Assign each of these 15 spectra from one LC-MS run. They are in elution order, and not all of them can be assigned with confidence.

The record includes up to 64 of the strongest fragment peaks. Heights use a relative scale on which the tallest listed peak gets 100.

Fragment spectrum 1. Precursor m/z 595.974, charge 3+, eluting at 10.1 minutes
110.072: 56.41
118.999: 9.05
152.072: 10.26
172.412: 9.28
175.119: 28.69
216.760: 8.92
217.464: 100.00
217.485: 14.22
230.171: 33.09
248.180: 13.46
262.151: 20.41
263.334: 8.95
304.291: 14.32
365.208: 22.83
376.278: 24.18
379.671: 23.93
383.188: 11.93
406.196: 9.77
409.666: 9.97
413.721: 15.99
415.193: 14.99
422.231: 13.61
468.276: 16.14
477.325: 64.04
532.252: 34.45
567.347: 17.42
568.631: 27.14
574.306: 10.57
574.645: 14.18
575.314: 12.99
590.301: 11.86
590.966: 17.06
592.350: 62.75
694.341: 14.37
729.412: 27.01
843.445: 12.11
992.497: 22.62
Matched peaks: y1 = 376.278, y2 = 477.325, y3 = 592.350, y4 = 729.412, y4^2+ = 365.208, y5 = 843.445, y5^2+ = 422.231, b4^2+ = 379.671, b5^2+ = 415.193, y3-NH3 = 575.314, y5-NH3^2+ = 413.721, b4-CH4SO = 694.341, b7-CH4SO = 992.497, a2 = 468.276, prec-CH4SO^3+ = 574.306, imm H = 110.072, cleaved tag = 230.171, prec-CH4SO^3+ iso1 = 574.645
Proposed peptides:
- [TMT6plex]-EHM[Oxidation]DAINHDTK[TMT6plex] selected as M+1, probability 98%
Calculated mass: 1783.8929 Da
Cleavages seen: 7 of 10

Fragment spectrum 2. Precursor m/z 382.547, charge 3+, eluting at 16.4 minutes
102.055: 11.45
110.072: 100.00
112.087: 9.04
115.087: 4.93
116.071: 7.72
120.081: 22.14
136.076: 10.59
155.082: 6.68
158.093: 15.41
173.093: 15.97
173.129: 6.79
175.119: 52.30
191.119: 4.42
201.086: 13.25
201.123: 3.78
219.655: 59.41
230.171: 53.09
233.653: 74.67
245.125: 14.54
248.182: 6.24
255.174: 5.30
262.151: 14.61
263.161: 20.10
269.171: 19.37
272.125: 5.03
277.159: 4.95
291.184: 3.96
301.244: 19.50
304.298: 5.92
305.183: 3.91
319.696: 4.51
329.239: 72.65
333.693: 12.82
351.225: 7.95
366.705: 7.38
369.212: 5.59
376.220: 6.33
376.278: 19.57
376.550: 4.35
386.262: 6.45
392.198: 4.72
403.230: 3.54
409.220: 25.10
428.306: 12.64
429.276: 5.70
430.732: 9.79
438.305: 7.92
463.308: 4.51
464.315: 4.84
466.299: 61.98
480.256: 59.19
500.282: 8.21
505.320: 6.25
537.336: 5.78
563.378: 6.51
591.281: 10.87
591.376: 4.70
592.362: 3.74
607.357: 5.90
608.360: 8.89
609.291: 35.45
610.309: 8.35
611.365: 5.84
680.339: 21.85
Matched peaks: y1 = 175.119, y2 = 262.151, y3 = 409.220, y4 = 480.256, y6 = 680.339, b1 = 329.239, b2 = 466.299, b2^2+ = 233.653, b3 = 537.336, b3^2+ = 269.171, b4^2+ = 333.693, b5^2+ = 369.212, y1-NH3 = 158.093, y2-NH3 = 245.125, a1 = 301.244, a2 = 438.305, internal AE-CO = 173.093, internal AE = 201.086, internal AEA = 272.125, imm E = 102.055, imm H = 110.072, imm R-NH3 = 112.087, imm F = 120.081, cleaved tag = 230.171
Proposed peptides:
- [TMT6plex]-VHAEAFSR, probability 99%
Calculated mass: 1144.6192 Da
Cleavages seen: 7 of 7

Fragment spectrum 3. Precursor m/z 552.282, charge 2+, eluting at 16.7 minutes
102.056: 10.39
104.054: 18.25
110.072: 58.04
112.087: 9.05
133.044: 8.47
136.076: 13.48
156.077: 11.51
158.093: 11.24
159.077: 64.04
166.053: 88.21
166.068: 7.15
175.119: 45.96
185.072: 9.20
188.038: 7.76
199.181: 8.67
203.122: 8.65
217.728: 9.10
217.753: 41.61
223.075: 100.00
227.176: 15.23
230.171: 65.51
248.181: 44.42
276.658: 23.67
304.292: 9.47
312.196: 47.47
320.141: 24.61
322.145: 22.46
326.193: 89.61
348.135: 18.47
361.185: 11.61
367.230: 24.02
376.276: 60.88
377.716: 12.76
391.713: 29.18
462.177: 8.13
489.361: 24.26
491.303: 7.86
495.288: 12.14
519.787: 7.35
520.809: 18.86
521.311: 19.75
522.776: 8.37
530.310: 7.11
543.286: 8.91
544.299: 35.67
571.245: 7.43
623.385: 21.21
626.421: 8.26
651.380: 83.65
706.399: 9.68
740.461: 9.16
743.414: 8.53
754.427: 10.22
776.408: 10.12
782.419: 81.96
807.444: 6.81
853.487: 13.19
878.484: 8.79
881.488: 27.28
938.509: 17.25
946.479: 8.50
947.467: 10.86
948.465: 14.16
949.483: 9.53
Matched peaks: y1 = 166.053, y2 = 223.075, y3 = 322.145, b1 = 367.230, b2 = 495.288, b4 = 651.380, b4^2+ = 326.193, b5 = 782.419, b5^2+ = 391.713, b6 = 881.488, b7 = 938.509, y1-CH4SO = 102.056, y2-CH4SO = 159.077, a4 = 623.385, a5 = 754.427, imm M = 104.054, imm H = 110.072, cleaved tag = 230.171
Proposed peptides:
- [TMT6plex]-HQGVMVGM[Oxidation], probability 99%
Calculated mass: 1102.5466 Da
Cleavages seen: 6 of 7
Cleavage: one end was not made by the enzyme

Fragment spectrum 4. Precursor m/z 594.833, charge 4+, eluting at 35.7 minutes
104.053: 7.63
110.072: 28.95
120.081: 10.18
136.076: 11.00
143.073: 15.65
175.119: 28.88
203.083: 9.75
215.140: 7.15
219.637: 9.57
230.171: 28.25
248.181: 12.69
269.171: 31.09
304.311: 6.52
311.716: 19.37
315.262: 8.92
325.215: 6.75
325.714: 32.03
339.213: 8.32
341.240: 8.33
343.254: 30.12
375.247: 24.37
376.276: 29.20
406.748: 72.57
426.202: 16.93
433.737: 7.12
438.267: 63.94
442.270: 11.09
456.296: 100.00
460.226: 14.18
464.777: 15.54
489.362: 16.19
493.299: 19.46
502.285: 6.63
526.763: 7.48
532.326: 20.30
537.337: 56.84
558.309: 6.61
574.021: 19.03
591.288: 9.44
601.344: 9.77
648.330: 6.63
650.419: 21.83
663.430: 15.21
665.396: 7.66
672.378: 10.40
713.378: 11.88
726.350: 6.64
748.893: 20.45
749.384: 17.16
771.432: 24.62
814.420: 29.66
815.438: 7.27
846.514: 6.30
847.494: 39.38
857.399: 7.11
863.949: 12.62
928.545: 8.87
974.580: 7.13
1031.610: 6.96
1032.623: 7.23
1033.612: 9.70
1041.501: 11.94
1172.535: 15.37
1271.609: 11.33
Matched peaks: y1 = 175.119, y4 = 456.296, y7 = 771.432, y13^2+ = 713.378, y14^2+ = 748.893, y15^2+ = 814.420, y16^2+ = 863.949, b2 = 438.267, b2^2+ = 219.637, b3 = 537.337, b3^2+ = 269.171, b4 = 650.419, b4^2+ = 325.714, b5^2+ = 375.247, imm M = 104.053, imm H = 110.072, cleaved tag = 230.171
Proposed peptides:
- [TMT6plex]-AHVIVMAATNRPN[Deamidated]SIDPALR, probability 55%
- [TMT6plex]-AHVIVMAATN[Deamidated]RPNSIDPALR, probability 35%

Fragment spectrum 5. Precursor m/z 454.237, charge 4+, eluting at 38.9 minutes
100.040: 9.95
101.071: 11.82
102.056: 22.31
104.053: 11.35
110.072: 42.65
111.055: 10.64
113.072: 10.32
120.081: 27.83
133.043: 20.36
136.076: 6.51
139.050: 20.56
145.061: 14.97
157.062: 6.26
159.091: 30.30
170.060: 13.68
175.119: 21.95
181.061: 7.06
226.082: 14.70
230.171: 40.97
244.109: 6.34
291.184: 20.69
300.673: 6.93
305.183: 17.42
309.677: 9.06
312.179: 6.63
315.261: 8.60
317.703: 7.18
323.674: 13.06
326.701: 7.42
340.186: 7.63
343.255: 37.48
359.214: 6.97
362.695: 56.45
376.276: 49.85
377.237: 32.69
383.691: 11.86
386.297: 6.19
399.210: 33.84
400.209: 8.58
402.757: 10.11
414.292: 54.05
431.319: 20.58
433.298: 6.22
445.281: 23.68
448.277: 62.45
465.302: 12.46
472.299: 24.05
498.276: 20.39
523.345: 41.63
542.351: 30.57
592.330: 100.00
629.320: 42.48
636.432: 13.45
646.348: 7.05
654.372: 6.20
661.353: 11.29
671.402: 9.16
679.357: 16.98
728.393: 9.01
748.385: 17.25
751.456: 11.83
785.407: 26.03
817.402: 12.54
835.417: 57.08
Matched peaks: y1 = 175.119, y2 = 312.179, y3 = 399.210, y4 = 498.276, y5 = 629.320, y6 = 728.393, y7 = 785.407, b1 = 343.255, b2 = 414.292, b3 = 542.351, b4-NH3 = 654.372, a1 = 315.261, a2 = 386.297, imm Q = 101.071, imm E = 102.056, imm M = 104.053, imm H = 110.072, imm W = 159.091, cleaved tag = 230.171
Proposed peptides:
- [TMT6plex]-LAQEN[Deamidated]GWGVMVSHR, probability 90%
Calculated mass: 1812.9144 Da
Cleavages seen: 10 of 13

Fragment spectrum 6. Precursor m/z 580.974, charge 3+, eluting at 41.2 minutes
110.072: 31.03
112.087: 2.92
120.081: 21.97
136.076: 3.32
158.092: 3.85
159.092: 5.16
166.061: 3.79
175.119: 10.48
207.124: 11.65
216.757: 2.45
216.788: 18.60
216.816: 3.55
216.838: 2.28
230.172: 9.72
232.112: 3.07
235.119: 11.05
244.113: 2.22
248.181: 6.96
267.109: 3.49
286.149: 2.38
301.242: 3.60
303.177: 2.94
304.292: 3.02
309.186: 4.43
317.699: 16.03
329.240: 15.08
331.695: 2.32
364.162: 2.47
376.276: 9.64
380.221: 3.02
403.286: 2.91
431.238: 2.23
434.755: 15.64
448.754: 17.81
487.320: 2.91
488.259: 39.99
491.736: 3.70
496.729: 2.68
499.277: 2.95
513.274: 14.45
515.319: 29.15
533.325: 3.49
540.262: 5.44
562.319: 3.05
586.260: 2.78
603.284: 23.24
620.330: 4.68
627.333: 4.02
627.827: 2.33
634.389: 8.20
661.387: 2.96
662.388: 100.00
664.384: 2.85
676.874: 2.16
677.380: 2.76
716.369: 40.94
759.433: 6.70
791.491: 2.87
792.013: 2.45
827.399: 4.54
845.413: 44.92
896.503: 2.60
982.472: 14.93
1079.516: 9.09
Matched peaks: y1 = 175.119, y3 = 303.177, y4 = 431.238, y5 = 488.259, y6 = 603.284, y7 = 716.369, y8 = 845.413, y9 = 982.472, y9^2+ = 491.736, y10 = 1079.516, y10^2+ = 540.262, b1 = 329.240, b2 = 515.319, b3 = 662.388, b4 = 759.433, b5 = 896.503, b5^2+ = 448.754, b6^2+ = 513.274, b8^2+ = 627.333, y1-NH3 = 158.092, y3-NH3 = 286.149, y6-NH3 = 586.260, y8-H2O = 827.399, a1 = 301.242, a2 = 487.320, a3 = 634.389, internal PH-CO = 207.124, internal PH = 235.119, internal HE = 267.109, internal PHE = 364.162, imm H = 110.072, imm R-NH3 = 112.087, imm F = 120.081, imm W = 159.092, cleaved tag = 230.172
Proposed peptides:
- [TMT6plex]-VWFPHELDGQGAR, probability 99%
Calculated mass: 1739.8946 Da
Cleavages seen: 11 of 12

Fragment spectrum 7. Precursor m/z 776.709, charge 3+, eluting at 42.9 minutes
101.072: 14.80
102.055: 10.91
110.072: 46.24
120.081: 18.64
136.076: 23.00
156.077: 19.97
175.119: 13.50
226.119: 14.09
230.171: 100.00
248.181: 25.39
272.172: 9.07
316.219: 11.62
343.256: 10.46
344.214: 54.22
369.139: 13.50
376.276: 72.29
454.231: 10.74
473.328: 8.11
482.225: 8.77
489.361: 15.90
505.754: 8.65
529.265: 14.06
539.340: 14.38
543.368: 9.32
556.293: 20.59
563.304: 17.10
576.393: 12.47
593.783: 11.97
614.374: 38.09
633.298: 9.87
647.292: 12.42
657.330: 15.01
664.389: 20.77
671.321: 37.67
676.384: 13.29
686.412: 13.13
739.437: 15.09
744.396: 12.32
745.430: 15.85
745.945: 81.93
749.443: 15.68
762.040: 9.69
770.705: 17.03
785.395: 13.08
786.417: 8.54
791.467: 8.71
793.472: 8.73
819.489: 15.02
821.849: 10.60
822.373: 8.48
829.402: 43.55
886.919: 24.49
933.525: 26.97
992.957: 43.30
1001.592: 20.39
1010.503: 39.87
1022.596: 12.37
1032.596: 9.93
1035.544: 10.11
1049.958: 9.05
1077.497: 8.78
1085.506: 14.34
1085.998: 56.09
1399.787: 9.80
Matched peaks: y1 = 376.276, y2 = 539.340, y3 = 686.412, y6 = 1035.544, y7^2+ = 593.783, y11^2+ = 829.402, y12^2+ = 886.919, y14^2+ = 992.957, b1 = 344.214, b3 = 556.293, b4 = 671.321, a1 = 316.219, prec-H2O^3+ = 770.705, imm Q = 101.072, imm E = 102.055, imm F = 120.081, imm Y = 136.076, cleaved tag = 230.171
Proposed peptides:
- [TMT6plex]-NPDDITQEEYGEFYK[TMT6plex] with a sodium ion in place of a proton (+21.982 Da) (unlocalised), probability 90%

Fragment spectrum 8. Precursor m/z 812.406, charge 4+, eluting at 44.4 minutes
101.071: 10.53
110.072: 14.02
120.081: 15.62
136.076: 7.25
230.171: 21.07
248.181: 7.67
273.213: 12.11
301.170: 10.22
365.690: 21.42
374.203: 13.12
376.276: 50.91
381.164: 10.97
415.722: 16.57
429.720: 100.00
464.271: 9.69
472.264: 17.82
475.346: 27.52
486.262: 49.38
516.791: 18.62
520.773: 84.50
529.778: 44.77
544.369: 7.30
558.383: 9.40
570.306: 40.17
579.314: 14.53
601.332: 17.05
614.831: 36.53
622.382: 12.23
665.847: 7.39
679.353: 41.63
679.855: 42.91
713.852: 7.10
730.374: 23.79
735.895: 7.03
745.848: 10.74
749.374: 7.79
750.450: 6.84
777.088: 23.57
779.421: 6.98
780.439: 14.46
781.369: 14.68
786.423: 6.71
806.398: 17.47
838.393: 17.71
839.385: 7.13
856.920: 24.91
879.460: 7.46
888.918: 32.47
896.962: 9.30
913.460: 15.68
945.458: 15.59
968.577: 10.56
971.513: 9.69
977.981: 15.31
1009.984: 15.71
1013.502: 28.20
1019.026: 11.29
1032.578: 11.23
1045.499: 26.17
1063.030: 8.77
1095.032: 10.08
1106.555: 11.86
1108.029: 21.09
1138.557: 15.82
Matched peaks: y1 = 376.276, y2 = 475.346, y3 = 622.382, y7 = 1032.578, y7^2+ = 516.791, y10^2+ = 745.848, y11^2+ = 781.369, y12^2+ = 838.393, y13^2+ = 888.918, y14^2+ = 945.458, y15^2+ = 1009.984, y16^2+ = 1045.499, y17^2+ = 1095.032, y18^2+ = 1138.557, b2 = 464.271, b3 = 601.332, b3^2+ = 301.170, b4 = 730.374, b4^2+ = 365.690, b5^2+ = 429.720, b6 = 971.513, b6^2+ = 486.262, b7^2+ = 529.778, b8^2+ = 579.314, b9^2+ = 614.831, b10^2+ = 679.353, b11^2+ = 735.895, b12^2+ = 786.423, b17^2+ = 1108.029, y3-CH4SO = 558.383, y7-CH4SO = 968.577, y10-CH4SO^2+ = 713.852, y11-CH4SO^2+ = 749.374, y12-CH4SO^2+ = 806.398, y13-CH4SO^2+ = 856.920, y14-CH4SO^2+ = 913.460, y15-CH4SO^2+ = 977.981, y16-CH4SO^2+ = 1013.502, y17-CH4SO^2+ = 1063.030, y18-CH4SO^2+ = 1106.555, b7-H2O^2+ = 520.773, b8-H2O^2+ = 570.306, a1 = 273.213, imm Q = 101.071, imm H = 110.072, imm F = 120.081, imm Y = 136.076, cleaved tag = 230.171, b10^2+ iso1 = 679.855
Proposed peptides:
- [TMT6plex]-AYHEQLSVAEITNAC[Carbamidomethyl]FEPANQM[Oxidation]VK[TMT6plex] with a sodium ion in place of a proton (+21.982 Da) (unlocalised), probability 90%

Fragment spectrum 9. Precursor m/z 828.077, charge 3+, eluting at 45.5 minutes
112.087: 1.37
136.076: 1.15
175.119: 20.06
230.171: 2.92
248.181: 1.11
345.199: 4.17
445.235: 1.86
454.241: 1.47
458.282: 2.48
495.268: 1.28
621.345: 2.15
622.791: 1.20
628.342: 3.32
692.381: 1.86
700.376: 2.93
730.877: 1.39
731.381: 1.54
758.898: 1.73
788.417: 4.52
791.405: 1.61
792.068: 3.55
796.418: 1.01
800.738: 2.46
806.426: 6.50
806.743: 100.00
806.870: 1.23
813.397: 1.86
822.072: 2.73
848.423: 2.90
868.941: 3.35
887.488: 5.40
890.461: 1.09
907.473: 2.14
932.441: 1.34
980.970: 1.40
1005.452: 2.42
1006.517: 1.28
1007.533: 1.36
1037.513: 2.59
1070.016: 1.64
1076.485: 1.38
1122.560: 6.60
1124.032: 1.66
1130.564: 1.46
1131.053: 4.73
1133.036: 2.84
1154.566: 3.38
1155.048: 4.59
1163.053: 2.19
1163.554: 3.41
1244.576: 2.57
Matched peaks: none made
Proposed peptides: unidentified

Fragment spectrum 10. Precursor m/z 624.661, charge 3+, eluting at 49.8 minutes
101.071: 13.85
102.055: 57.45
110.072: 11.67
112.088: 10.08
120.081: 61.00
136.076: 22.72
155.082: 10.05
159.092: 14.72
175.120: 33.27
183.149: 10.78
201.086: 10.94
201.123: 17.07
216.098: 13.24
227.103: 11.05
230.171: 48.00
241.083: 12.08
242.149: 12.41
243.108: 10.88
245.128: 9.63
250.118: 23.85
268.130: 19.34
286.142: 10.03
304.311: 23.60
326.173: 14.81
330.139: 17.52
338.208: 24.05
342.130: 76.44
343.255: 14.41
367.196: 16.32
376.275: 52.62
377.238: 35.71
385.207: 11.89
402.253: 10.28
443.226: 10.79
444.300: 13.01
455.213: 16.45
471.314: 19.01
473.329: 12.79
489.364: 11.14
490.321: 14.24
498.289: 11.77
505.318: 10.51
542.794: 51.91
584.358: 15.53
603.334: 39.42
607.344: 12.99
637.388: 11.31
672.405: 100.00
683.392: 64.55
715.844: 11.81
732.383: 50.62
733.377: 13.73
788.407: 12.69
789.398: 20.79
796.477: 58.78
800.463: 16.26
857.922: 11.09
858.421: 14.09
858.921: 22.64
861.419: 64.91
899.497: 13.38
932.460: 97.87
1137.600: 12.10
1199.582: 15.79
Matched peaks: none made
Proposed peptides: not identified

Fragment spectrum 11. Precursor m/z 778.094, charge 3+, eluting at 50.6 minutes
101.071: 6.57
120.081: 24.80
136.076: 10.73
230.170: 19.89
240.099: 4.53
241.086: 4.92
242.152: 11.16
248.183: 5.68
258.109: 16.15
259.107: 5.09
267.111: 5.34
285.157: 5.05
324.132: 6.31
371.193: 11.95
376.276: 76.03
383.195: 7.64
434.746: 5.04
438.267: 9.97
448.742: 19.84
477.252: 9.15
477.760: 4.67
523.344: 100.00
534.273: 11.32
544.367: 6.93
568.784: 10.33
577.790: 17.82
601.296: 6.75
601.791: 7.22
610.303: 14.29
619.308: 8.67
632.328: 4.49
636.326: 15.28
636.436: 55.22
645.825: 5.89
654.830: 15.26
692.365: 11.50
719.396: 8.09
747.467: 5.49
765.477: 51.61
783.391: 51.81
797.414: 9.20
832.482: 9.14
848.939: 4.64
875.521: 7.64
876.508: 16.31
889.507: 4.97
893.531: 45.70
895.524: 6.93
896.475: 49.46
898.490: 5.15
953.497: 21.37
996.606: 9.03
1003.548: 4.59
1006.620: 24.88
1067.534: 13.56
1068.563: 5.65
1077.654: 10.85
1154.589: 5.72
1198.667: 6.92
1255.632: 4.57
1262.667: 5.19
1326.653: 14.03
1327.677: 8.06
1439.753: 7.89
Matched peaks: y1 = 376.276, y2 = 523.344, y3 = 636.436, y4 = 765.477, y5 = 893.531, y6 = 1006.620, y7 = 1077.654, b4 = 636.326, b5 = 783.391, b6 = 896.475, b7 = 953.497, b8 = 1067.534, b9 = 1154.589, b10 = 1255.632, b11 = 1326.653, b12 = 1439.753, y4-H2O = 747.467, y5-H2O = 875.521, y5-NH3 = 876.508, y5-H2O^2+ = 438.267, b5-CH4SO = 719.396, b6-CH4SO = 832.482, b7-CH4SO = 889.507, b8-CH4SO = 1003.548, b11-CH4SO = 1262.667, internal QE-H2O = 240.099, internal IQ = 242.152, internal QE = 258.109, internal GNS = 259.107, internal IGN = 285.157, internal IQE = 371.193, imm Q = 101.071, imm F = 120.081, cleaved tag = 230.170
Proposed peptides:
- [TMT6plex]-M[Oxidation]SATFIGNSTAIQELFK[TMT6plex], probability 40%
- [TMT6plex]-M[Oxidation]ASTFIGNSTAIQELFK[TMT6plex], probability 30%
- [TMT6plex]-MSSTFIGNSTAIQELFK[TMT6plex], probability 15%

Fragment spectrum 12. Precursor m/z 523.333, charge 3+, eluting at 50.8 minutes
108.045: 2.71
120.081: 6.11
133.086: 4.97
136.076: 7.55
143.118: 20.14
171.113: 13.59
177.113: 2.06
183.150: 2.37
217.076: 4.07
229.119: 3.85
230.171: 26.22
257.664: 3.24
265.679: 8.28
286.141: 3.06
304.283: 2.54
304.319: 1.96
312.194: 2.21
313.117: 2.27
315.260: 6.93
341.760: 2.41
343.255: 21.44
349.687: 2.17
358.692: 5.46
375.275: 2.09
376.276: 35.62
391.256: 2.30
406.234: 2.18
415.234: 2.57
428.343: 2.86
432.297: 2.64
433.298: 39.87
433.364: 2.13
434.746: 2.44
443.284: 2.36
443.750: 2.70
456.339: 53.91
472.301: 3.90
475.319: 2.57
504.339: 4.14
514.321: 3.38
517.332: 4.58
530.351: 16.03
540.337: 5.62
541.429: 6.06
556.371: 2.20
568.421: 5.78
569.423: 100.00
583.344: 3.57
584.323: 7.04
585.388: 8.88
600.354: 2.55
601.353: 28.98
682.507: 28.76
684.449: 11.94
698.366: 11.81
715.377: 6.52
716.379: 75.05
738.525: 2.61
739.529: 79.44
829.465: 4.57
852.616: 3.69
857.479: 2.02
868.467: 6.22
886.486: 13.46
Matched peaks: y1 = 376.276, y2 = 433.298, y3 = 504.339, y4 = 601.353, y5 = 716.379, y5^2+ = 358.692, y6 = 829.465, y6^2+ = 415.234, y7 = 886.486, y7^2+ = 443.750, b1 = 343.255, b2 = 456.339, b3 = 569.423, b4 = 682.507, b5 = 739.529, b6 = 852.616, y4-H2O = 583.344, y4-NH3 = 584.323, y5-H2O = 698.366, y5-H2O^2+ = 349.687, y6-H2O^2+ = 406.234, y7-H2O = 868.467, a1 = 315.260, a2 = 428.343, a3 = 541.429, prec-H2O^3+ = 517.332, internal LG-CO = 143.118, internal LG = 171.113, internal LD = 229.119, internal GLD = 286.141, cleaved tag = 230.171
Proposed peptides:
- [TMT6plex]-ILLLGLDN[Ammonia-loss]AGK[TMT6plex], probability 70%

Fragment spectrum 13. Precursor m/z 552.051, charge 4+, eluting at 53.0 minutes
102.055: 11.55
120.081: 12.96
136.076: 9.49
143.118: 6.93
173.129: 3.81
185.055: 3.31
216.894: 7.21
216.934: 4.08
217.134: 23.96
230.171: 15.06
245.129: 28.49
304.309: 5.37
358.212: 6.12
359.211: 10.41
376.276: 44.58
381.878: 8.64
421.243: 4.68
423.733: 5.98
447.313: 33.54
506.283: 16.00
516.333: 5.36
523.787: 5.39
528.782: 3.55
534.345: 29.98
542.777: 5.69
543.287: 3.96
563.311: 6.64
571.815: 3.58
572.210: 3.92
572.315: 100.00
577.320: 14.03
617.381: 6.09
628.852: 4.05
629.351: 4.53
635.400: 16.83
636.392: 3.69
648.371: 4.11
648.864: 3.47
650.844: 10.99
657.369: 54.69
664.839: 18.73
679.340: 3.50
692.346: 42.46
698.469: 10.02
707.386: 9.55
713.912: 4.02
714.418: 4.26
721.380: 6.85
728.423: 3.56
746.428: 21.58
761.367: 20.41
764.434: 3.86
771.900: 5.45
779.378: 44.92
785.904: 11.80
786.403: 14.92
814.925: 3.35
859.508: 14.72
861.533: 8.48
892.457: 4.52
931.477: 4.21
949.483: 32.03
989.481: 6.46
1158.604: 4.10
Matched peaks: y1 = 376.276, y2 = 447.313, y3 = 534.345, y4 = 635.400, y7^2+ = 523.787, y8^2+ = 572.315, y9^2+ = 628.852, y10^2+ = 657.369, y11^2+ = 713.912, b1 = 359.211, b2 = 506.283, b3 = 577.320, b4 = 692.346, b5 = 779.378, b6 = 892.457, b7 = 949.483, y3-H2O = 516.333, y4-H2O = 617.381, y8-H2O^2+ = 563.311, b5-H2O = 761.367, b7-H2O = 931.477, internal PF-CO = 217.134, internal PF = 245.129, internal IPF = 358.212, imm E = 102.055, imm F = 120.081, cleaved tag = 230.171, y9^2+ iso1 = 629.351, y11^2+ iso1 = 714.418
Proposed peptides:
- [TMT6plex]-EFADSLGIPFLETSAK[TMT6plex] with a sodium ion in place of a proton (+21.982 Da); the site is not settled, probability 90%

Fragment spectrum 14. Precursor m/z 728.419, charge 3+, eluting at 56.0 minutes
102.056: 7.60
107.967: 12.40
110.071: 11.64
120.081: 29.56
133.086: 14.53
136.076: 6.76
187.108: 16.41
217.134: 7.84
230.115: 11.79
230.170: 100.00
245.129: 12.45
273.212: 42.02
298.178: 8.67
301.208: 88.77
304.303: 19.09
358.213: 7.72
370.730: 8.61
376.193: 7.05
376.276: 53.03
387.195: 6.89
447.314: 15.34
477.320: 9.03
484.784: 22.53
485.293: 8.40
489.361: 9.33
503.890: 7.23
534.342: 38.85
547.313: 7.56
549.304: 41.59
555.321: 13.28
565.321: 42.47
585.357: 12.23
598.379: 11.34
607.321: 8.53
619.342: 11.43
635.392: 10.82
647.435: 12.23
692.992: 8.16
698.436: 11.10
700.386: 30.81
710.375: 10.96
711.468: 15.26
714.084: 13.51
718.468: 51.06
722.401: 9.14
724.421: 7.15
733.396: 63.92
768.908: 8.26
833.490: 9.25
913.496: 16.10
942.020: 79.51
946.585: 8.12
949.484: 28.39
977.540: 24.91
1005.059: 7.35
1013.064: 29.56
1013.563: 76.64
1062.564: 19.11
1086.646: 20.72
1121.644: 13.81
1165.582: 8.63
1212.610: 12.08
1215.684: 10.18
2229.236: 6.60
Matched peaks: y1 = 376.276, y2 = 477.320, y3 = 534.342, y4 = 647.435, y5 = 718.468, y6 = 833.490, y7 = 946.585, y8^2+ = 549.304, y9 = 1212.610, y15^2+ = 942.020, b1 = 301.208, b3 = 485.293, b4 = 598.379, b5 = 711.468, b8 = 1086.646, a1 = 273.212, prec-H2O^3+ = 722.401, internal PSI = 298.178, imm F = 120.081, cleaved tag = 230.170
Proposed peptides:
- [TMT6plex]-APSIIFIDELDAIGTK[TMT6plex] with a sodium ion in place of a proton (+21.982 Da); the site is not settled, probability 90%

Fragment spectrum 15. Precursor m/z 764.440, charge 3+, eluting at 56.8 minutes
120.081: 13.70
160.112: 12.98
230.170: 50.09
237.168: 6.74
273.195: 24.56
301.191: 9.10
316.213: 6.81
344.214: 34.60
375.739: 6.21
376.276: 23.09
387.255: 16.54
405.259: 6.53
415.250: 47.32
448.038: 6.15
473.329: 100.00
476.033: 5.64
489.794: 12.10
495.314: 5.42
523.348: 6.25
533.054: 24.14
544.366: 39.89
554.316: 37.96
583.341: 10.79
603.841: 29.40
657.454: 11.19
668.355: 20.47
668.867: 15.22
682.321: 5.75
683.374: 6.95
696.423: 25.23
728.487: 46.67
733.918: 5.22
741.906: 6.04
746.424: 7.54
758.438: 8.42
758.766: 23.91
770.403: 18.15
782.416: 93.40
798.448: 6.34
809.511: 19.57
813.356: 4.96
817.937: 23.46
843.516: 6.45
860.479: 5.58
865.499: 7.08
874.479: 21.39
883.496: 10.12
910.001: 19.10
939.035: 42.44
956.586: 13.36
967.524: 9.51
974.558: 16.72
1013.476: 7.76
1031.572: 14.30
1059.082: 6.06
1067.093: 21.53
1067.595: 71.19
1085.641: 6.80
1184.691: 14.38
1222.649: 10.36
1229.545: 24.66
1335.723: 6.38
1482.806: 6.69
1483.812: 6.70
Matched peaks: y1 = 376.276, y2 = 473.329, y2^2+ = 237.168, y3 = 544.366, y4 = 657.454, y5 = 728.487, y6 = 843.516, y8^2+ = 554.316, y9 = 1222.649, y11 = 1482.806, y11^2+ = 741.906, y12^2+ = 798.448, y15^2+ = 939.035, y16^2+ = 974.558, b1 = 344.214, b2 = 415.250, b4 = 583.341, b5 = 696.423, b6 = 809.511, b7 = 956.586, b9 = 1184.691, b10 = 1335.723, a2 = 387.255, prec-H2O^3+ = 758.438, prec-NH3^3+ = 758.766, imm F = 120.081, cleaved tag = 230.170, y11 iso1 = 1483.812
Proposed peptides:
- [TMT6plex]-NAPAIIFIDELDAIAPK[TMT6plex] and a sodium ion in place of a proton (+21.982 Da), position not fixed by the fragments, probability 90%

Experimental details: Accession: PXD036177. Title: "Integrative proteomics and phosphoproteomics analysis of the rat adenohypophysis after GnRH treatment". The sample comes from Rattus norvegicus. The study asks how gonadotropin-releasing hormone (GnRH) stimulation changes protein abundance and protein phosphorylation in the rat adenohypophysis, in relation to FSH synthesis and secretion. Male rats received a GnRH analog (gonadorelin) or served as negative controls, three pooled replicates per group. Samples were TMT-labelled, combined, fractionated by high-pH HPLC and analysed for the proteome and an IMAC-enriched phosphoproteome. Enzymatic digestion was performed using trypsin. Setup: Q Exactive HF, HCD.